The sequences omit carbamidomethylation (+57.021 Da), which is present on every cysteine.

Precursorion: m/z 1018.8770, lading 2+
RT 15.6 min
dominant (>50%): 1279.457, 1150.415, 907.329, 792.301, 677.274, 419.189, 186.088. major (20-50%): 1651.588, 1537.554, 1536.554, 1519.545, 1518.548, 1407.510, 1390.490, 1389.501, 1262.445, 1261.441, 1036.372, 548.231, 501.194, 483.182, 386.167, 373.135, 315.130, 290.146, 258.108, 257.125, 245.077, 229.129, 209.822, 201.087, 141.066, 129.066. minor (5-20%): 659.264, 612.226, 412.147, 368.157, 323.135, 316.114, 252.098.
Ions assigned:
b2	129.066
b3	186.088
AE internal	201.087
a4	229.129
ED internal	245.077
b4	257.125
EQ internal	258.108
y2	290.146
GGAE internal	315.130
AED internal	316.114
b5-H2O	368.157
DEQ internal	373.135
b5	386.167
y3	419.189
b6-H2O	483.182
b6	501.194
y4	548.231
b7-H2O	612.226
y5-H2O	659.264
y5	677.274
y6	792.301
y7	907.329
y8	1036.372
y9	1150.415
y10-H2O	1261.441
y10-H2O 13C	1262.445
y10	1279.457
y11-H2O	1389.501
y11-NH3	1390.490
y11	1407.510
y12-H2O	1518.548
y12-NH3	1519.545
y12	1536.554
y12 13C	1537.554
y13	1651.588
Possible peptides:
#1 AGGAEDEQENEDDEEERD (prob. 99%)
Modifications: none
Elemental formula: C76H113N23O43
Monoisotopic mass: 2035.7363 Da
Mass error: +1.6 ppm
Matched intensity: 93%
Source protein: DNA polymerase epsilon catalytic subunit A (POLE, Q07864)
Residues: 1943-1960

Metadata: Species of origin: Homo sapiens. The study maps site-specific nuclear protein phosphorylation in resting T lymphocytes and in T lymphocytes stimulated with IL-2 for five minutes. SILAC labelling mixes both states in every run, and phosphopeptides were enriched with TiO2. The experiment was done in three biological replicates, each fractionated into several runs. The data were collected using HCD fragmentation.